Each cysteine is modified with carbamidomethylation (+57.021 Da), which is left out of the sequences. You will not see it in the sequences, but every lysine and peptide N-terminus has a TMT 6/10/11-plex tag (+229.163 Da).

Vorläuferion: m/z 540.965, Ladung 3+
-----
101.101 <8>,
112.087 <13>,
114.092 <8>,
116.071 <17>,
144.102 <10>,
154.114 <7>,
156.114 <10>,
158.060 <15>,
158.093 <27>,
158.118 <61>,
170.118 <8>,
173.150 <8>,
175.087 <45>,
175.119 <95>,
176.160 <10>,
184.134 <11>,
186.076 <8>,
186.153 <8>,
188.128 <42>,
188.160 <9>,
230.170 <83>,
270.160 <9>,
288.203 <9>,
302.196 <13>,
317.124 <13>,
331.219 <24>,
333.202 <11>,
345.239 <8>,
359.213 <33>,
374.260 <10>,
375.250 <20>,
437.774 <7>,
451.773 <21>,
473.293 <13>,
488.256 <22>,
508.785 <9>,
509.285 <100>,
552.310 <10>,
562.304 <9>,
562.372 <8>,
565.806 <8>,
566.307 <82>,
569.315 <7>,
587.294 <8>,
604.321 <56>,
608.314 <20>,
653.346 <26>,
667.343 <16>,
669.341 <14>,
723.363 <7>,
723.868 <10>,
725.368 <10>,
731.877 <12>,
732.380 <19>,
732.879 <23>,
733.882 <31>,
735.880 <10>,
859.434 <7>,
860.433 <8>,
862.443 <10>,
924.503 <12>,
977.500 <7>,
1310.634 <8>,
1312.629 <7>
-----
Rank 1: EEGKDNW(+15.99)IR
ID confidence: 0.90
Also possible: none close
Modified residues: oxidation on W7 | Elemental formula: C65[13C]8H115N17[15N]2O22 | Calculated monoisotopic mass: 1619.8673 Da | Matched intensity: 46% | Bonds covered: 7 of 8 | Organism: Mus musculus
Peak labels:
ion	m/z
b(5)(2+)	509.285
y(1)	175.119
cleaved tag	230.170
b(6)(2+)	566.307
y(4)	604.321
b(1)	359.213
y(1)-NH3	158.093
a(1)	331.219
b(2)	488.256
b(4)(2+)	451.773
b(7)(2+)	667.343
imm. R-NH3	112.087
y(2)	288.203
y(4)-NH3	587.294

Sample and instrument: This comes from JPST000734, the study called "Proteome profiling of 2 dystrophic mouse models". Source organism: Mus musculus. The sample: strain: C57BL/6 background; material: tibialis anterior muscle; health: mixed: healthy and Duchenne muscular dystrophy models; time: 80 weeks of age; multiplexed genotypes: wild type, mdx, mdx52 (3 mice each); fraction: IEF fraction 56. The sample was digested using trypsin. The mass spectrometer used was Q Exactive, with HCD as the fragmentation method.